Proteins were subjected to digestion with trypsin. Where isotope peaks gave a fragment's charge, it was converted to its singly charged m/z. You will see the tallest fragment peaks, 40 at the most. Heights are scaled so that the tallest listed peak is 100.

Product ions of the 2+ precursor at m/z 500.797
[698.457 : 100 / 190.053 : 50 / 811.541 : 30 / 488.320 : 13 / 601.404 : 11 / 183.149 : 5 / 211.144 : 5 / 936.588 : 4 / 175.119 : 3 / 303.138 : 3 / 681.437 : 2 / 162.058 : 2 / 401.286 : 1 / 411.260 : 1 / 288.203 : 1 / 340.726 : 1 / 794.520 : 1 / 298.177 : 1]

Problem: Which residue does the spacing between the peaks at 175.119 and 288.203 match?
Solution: The observed gap, 113.084, agrees with the residue mass of leucine or isoleucine (L/I), 113.084.

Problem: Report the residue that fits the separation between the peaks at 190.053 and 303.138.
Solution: Observed 113.085, residue mass 113.084, matched to leucine or isoleucine (L/I).

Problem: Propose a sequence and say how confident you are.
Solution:
* [+42.0106]-M[+15.9949]LPLSLLR (0.99)

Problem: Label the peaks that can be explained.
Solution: y1 175.119; y2 288.203; y3 401.286; y4 488.320; y5 601.404; y6 698.457; y7 811.541; b1 190.053; b2 303.138; y6-H2O²⁺ 340.726; y7-NH3 794.520; a1 162.058; LP-CO internal 183.149; LP internal 211.144; PLS internal 298.177; LPLS internal 411.260

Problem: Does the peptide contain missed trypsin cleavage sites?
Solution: Zero.